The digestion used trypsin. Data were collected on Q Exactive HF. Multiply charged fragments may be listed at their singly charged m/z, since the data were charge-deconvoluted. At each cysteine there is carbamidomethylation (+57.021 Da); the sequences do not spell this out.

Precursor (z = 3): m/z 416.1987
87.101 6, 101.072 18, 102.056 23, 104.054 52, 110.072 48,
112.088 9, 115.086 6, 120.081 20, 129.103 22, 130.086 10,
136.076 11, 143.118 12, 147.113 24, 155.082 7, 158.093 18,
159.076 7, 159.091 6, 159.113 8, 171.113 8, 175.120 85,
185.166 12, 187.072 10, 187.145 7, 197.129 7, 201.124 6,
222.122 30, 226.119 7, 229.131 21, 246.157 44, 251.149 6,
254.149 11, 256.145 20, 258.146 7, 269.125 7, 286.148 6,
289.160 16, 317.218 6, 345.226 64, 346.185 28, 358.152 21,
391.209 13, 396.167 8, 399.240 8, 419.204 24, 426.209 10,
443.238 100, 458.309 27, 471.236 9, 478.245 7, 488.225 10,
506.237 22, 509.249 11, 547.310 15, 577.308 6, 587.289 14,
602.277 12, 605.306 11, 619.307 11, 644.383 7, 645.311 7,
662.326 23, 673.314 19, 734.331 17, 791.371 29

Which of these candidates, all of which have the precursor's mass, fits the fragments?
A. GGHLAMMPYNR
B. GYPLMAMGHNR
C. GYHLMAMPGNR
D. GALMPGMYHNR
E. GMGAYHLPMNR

Answer: C
The matched b and y ions number 2 for A, 2 for B, 10 for C, 2 for D and 2 for E.

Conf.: 99%
Identified fragments: [(104.054, "imm(M)"), (110.072, "imm(H)"), (112.088, "imm(R-NH3)"), (136.076, "imm(Y)"), (155.082, "internal PG"), (158.093, "y1-NH3"), (175.120, "y1"), (222.122, "y4 2+"), (251.149, "internal HL"), (269.125, "internal PGN"), (289.160, "y2"), (346.185, "y3"), (358.152, "b3"), (426.209, "y4-NH3"), (443.238, "y4"), (471.236, "b4"), (602.277, "b5"), (645.311, "y6"), (673.314, "b6")]